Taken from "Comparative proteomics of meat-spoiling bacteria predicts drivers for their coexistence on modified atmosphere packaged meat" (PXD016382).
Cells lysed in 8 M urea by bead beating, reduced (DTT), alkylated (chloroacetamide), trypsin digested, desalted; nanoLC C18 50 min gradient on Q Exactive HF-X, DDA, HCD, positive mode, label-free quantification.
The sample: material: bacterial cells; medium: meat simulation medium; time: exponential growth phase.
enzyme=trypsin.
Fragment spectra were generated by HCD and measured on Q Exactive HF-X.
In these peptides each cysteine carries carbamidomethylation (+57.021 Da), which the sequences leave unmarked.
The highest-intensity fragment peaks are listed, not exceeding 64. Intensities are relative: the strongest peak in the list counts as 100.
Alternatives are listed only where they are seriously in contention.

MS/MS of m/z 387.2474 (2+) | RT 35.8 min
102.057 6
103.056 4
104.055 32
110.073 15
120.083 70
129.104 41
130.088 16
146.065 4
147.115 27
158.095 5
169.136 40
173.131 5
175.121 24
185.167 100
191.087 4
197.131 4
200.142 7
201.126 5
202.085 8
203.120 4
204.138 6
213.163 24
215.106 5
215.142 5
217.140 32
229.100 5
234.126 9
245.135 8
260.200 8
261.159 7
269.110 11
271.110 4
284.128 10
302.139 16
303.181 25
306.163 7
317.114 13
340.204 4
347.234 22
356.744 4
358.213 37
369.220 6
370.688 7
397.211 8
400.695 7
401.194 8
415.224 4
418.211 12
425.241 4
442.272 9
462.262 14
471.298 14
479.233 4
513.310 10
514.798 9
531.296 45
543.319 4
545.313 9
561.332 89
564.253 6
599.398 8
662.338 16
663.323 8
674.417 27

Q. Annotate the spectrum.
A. 129.104 = y1-H2O, 130.088 = y1-NH3, 147.115 = y1, 185.167 = a2, 213.163 = b2, 260.200 = y2, 284.128 = int VDS-H2O, 302.139 = int VDS, 347.234 = y3, 415.224 = int IVDS, 462.262 = y4, 543.319 = y5-H2O, 561.332 = y5, 674.417 = y6

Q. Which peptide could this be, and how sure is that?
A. VIVDSIK
How sure: 99%
Not ruled out: none found
Likely interfering peptide: MSNDIKLPGGK (3+, m/z 387.22): 204.138 = y2, 261.159 = y3, 358.213 = y4, 471.298 = y5, 599.398 = y6